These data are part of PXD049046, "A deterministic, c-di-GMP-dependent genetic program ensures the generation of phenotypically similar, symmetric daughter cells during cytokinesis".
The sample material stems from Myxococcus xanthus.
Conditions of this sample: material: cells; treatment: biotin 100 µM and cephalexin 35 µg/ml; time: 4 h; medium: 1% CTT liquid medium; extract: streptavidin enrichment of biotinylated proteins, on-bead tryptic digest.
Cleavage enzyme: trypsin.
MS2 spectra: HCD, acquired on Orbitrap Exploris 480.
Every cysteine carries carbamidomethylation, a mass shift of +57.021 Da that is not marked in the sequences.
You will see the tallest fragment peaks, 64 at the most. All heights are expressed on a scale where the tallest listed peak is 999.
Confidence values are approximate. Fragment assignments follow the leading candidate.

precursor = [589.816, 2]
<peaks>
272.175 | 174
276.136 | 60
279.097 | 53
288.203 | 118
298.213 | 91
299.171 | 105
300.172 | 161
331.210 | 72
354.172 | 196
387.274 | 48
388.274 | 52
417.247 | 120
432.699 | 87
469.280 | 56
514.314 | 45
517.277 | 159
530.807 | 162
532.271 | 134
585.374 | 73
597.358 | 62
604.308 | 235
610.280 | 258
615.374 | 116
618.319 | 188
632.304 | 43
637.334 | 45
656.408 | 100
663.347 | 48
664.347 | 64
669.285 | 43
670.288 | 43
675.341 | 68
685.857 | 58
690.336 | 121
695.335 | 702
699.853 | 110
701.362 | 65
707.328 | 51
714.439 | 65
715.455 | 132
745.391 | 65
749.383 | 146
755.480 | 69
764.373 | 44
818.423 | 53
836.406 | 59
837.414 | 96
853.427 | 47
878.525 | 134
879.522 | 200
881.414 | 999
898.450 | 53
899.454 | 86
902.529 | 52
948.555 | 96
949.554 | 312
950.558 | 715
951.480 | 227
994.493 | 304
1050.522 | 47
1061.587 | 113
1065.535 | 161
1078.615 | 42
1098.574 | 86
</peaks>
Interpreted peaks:
y2+ +LR 288.203
y3+ +E 417.247
y4+ +D 532.271
y5+ +Y 695.335
y6+ +W 881.414
y7+ +I 994.493
y8+ +A 1065.535
b3+ +LAI 298.213
y6-NH3++ 432.699
Likeliest peptide: LAIWYDELR
Estimated confidence: 0.99
Could also be: none
Chemical formula: C56H83N13O15
Calculated mass: 1177.6132 Da
Explained intensity: 31%
Cleavages seen: 7 of 8
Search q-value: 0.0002
Stretches of unproven order: L8-R9
Probable second peptide in the scan: RQELTLLEDHYVWASGEGVR, charge 4, m/z 590.30; its peaks: y3+ 331.210, y6+ 604.308, y7+ 675.341, b9+ 1098.574